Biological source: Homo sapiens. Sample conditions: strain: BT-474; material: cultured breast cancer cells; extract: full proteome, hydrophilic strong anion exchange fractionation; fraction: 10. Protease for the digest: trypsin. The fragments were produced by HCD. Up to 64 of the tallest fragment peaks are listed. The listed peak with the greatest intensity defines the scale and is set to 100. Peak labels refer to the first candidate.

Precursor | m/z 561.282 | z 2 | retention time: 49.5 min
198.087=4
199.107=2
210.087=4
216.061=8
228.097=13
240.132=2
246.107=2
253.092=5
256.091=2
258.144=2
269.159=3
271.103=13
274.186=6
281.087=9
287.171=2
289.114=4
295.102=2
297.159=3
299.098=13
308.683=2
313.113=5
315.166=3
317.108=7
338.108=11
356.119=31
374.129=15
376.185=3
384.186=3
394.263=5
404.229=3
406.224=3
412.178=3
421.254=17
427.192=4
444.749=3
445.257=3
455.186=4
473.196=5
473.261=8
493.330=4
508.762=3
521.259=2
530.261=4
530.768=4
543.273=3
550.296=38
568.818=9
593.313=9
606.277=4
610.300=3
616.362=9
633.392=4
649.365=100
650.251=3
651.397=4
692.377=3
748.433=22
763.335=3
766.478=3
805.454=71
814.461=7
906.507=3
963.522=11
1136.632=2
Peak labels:
274.186: y2
421.254: y3
550.296: y4
649.365: y5
748.433: y6
805.454: y7
906.507: y8
963.522: y9
216.061: b2
317.108: b3
374.129: b4
473.196: b5
404.229: y3-NH3
444.749: y8-H2O++
473.261: y9-H2O++
299.098: b3-H2O
356.119: b4-H2O
455.186: b5-H2O
289.114: a3
240.132: internal-TGV-H2O
258.144: internal-TGV
315.166: internal-GTGV
376.185: internal-VEF
Leading candidate: [Carbamyl]-DGTGVVEFVR
Confidence in the match: 99%
Modifications: carbamylation on the N-terminus
Calculated mass: 1120.5513 Da
Backbone bonds with an ion: 8 of 9
Residues whose order the peaks leave open: V9-R10